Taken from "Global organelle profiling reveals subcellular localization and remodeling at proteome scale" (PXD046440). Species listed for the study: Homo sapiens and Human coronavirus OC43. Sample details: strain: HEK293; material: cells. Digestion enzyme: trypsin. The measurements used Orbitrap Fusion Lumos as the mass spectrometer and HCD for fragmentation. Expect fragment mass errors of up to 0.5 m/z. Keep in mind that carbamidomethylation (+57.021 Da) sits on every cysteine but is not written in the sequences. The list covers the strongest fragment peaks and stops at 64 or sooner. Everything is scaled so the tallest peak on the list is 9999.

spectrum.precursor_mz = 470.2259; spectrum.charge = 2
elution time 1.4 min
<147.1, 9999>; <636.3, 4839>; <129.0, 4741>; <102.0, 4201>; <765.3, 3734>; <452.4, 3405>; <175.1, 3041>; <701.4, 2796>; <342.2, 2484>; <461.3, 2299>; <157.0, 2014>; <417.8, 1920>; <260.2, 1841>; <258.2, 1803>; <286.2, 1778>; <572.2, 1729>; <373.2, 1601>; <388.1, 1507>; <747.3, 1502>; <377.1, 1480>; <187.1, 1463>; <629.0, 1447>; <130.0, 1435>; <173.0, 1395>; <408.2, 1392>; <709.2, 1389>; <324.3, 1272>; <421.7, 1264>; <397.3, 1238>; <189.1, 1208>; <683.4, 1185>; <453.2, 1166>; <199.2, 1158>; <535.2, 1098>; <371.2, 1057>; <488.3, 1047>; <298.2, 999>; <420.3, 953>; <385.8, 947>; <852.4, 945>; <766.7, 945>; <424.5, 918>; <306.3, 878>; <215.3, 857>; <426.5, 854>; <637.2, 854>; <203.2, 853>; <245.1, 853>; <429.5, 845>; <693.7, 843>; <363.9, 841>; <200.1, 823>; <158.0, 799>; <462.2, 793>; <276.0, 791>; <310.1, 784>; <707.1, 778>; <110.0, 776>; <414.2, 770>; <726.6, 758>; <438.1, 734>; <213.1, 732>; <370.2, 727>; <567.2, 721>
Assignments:
  260.2 y2
  388.1 y3
  535.2 y4
  636.3 y5
  765.3 y6
  852.4 y7
  175.1 b2
  129.0 y1-H2O
  370.2 y3-H2O
  371.2 y3-NH3
  747.3 y6-H2O
  157.0 b2-H2O
  276.0 a3
  147.1 y1 or a2
  461.3 p-H2O(2+)
  637.2 y5 13C
Candidates, best first:
* SSETM[Oxidation]QLK [confident, 99%]
Modifications: oxidation on M5 | Elemental formula: C37H66N10O16S | Calculated mass: 938.4379 Da | Matched intensity: 40% | Source protein: Y+L amino acid transporter 2 (SLC7A6, Q92536) | Protein positions: 35-42 | Measured neutral mass: 938.437 Da | Stretches of unproven order: L7-K8